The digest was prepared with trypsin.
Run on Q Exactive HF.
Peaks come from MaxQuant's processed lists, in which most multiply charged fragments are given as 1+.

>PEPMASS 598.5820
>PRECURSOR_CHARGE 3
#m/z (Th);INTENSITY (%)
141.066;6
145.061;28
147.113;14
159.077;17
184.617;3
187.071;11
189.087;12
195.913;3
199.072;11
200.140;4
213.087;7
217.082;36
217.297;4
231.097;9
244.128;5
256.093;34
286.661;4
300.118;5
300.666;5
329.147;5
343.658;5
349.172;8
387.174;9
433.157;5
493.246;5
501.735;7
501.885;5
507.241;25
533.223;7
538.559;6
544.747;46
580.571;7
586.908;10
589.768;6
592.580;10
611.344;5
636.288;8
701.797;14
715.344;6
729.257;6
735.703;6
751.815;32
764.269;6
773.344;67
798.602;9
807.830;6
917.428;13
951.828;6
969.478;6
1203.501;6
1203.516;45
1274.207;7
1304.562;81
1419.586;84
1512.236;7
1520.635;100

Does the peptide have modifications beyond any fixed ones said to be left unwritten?
No modification to report.

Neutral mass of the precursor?
Neutral mass = 3 × (m/z − 1.00728) = 1792.724 Da.

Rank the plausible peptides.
{"GSETDTDSEVHESASDK": 0.99}

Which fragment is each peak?
int(SA-H2O) = 141.066, b2+ = 145.061, y1+ = 147.113, int(SA) = 159.077, int(SE-CO) = 189.087, int(SE-H2O) = 199.072, int(ET-H2O) = 213.087, int(SE) = 217.082, int(ET) = 231.097, y2-H2O+ = 244.128, b3-H2O+ = 256.093, y3+ = 349.172, y7++ = 387.174, int(SETD) = 433.157, y5+ = 507.241, y10++ = 544.747, prec-H2O+++ = 592.580, y6+ = 636.288, y14-H2O++ = 751.815, y7+ = 773.344, y11+ = 1203.516, y12+ = 1304.562, y13+ = 1419.586, y14+ = 1520.635

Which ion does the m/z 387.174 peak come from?
m/z 387.174: y7++, the last 7 residues (HESASDK), charge 2+.

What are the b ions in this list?
b2.

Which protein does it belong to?
Protein PRRC2C (Prrc2c, Q3TLH4), residues 1235 to 1251.